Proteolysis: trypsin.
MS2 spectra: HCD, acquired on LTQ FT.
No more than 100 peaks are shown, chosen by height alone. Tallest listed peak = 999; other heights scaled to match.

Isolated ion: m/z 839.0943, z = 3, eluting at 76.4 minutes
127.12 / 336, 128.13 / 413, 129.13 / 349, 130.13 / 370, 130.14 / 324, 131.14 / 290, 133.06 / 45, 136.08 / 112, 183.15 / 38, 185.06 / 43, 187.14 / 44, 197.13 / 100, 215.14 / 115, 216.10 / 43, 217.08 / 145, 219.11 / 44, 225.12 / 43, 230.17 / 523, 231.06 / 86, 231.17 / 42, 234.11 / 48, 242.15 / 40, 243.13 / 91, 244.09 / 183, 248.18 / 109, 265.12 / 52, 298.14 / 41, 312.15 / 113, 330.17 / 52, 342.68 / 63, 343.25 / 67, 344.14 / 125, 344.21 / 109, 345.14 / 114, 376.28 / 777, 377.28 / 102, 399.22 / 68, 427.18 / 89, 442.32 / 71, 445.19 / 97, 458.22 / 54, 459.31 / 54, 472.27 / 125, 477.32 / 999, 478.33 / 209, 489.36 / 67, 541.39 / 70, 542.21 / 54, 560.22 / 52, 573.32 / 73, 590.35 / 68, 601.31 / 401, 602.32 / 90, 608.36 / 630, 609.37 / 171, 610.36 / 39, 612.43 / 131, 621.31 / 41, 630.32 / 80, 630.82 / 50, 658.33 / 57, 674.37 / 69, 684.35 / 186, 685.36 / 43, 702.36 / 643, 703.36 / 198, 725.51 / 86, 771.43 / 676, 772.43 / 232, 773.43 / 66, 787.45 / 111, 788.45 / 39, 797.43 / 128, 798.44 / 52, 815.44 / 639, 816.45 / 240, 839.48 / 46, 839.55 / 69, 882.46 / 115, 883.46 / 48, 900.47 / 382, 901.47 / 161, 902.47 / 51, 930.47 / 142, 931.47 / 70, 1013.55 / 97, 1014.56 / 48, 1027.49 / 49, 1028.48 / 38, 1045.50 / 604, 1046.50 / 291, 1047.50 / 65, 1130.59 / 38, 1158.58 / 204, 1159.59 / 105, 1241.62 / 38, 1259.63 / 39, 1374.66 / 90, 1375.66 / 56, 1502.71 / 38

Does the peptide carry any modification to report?
Yes, the peptide has a TMT 6/10/11-plex tag on the N-terminus, deamidation on N6 and a TMT 6/10/11-plex tag on K17.

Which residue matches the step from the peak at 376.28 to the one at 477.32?
Gap of 101.04 observed, consistent with residue mass 101.05 for threonine (T).

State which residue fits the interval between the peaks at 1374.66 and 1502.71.
Here the gap is 128.05, a match for glutamine (Q) with its residue mass of 128.06.

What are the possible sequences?
(tmt)-NQETIN(deam)DLTDQLEYMTK(tmt)
Conf.: firm
Alternatives: n/a

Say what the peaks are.
- y1, 376.28
- y2, 477.32
- y3, 608.36
- y4, 771.43
- y5, 900.47
- y6, 1013.55
- b1, 344.21
- b2, 472.27
- b3, 601.31
- b4, 702.36
- b5, 815.44
- b6, 930.47
- b7, 1045.50
- b8, 1158.58
- b9, 1259.63
- b10, 1374.66
- b11, 1502.71
- y2-18, 459.31
- y3-18, 590.35
- y5-18, 882.46
- b4-18, 684.35
- b5-18, 797.43
- b7-18, 1027.49
- b9-18, 1241.62
- a3, 573.32
- a4, 674.37
- a5, 787.45
- a6, 902.47
- a8, 1130.59
- int TI-28, 187.14
- int TI-18, 197.13
- int TI, 215.14
- int DQ-28, 216.10
- int TD, 217.08
- int LE-18, 225.12
- int N(deam)D, 231.06
- int QL, 242.15
- int LE, 243.13
- int DQ, 244.09
- int TIN(deam)-18, 312.15
- int TIN(deam), 330.17
- int IN(deam)D, 344.14
- int TDQ, 345.14
- int TIN(deam)D, 445.19
- int LTDQ, 458.22
- Y immonium, 136.08
- cleaved tag, 230.17
- reporter, 127.12
- reporter, 128.13
- reporter, 129.13
- reporter, 130.13
- reporter, 130.14
- reporter, 131.14
- cleaved tag isotope, 231.17
- y1 isotope, 377.28
- y2 isotope, 478.33
- b3 isotope, 602.32
- y3 isotope, 609.37
- y3 2nd isotope, 610.36
- b4-18 isotope, 685.36
- b4 isotope, 703.36
- y4 isotope, 772.43
- y4 2nd isotope, 773.43
- a5 isotope, 788.45
- b5-18 isotope, 798.44
- b5 isotope, 816.45
- y5-18 isotope, 883.46
- y5 isotope, 901.47
- b6 isotope, 931.47
- y6 isotope, 1014.56
- b7-18 isotope, 1028.48
- b7 isotope, 1046.50
- b7 2nd isotope, 1047.50
- b8 isotope, 1159.59
- b10 isotope, 1375.66